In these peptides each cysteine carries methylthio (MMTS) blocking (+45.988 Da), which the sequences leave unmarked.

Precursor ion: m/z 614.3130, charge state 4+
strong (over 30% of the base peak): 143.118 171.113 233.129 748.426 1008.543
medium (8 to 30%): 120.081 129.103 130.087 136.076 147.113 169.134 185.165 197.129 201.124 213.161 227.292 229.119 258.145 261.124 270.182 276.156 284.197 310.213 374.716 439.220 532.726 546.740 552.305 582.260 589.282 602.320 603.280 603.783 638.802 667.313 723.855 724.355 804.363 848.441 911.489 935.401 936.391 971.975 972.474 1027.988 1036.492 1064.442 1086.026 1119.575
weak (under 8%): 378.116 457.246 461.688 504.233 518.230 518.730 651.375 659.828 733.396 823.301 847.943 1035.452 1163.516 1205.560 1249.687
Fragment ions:
147.113  y_1
276.156  y_2
439.220  y_3
552.305  y_4
651.375  y_5
748.426  y_6
374.716  y_6(2+)
911.489  y_7
1008.543  y_8
1249.687  y_10
847.943  y_14(2+)
971.975  y_16(2+)
1036.492  y_17(2+)
1086.026  y_18(2+)
724.355  y_18(3+)
171.113  b_2
284.197  b_3
1205.560  b_11
603.280  b_11(2+)
659.828  b_12(2+)
723.855  b_13(2+)
129.103  y_1-H2O
130.087  y_1-NH3
258.145  y_2-H2O
1119.575  y_9-NH3
1027.988  y_17-NH3(2+)
143.118  a_2
169.134  int PV-CO
185.165  int LV-CO
197.129  int PV
201.124  int VE-CO
213.161  int LV
229.119  int VE
233.129  int PY-CO
261.124  int PY
270.182  int GLV
310.213  int PVL
378.116  int VEC
457.246  int PYPV
602.320  int PVLYE
733.396  int PYPVLY
136.076  immonium Y
603.783  b_11(2+) isotope
848.441  y_14(2+) isotope
972.474  y_16(2+) isotope
Possible peptides:
#1 LGLVECVNHGHLQPYPVLYEK | very high, 99%
Mods: only the fixed ones | Precursor error: -0.3 ppm | Intensity explained: 79% | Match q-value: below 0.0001 | Protein: ERBB-3 BINDING PROTEIN 1 (EBP1, Q96327) | Position in protein: 288-308 | Precursor neutral mass: 2453.223 Da

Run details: Organism(s): Arabidopsis thaliana. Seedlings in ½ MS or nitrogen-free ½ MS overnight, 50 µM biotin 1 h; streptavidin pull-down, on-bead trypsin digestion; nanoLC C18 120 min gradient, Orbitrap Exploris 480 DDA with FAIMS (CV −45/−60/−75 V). The sample: strain: Col-0; material: seedlings, 7-day-old; extract: streptavidin pull-down of biotinylated proteins, on-bead trypsin digest. The sample was digested using trypsin. Instrument = Orbitrap Exploris 480; fragmentation = HCD.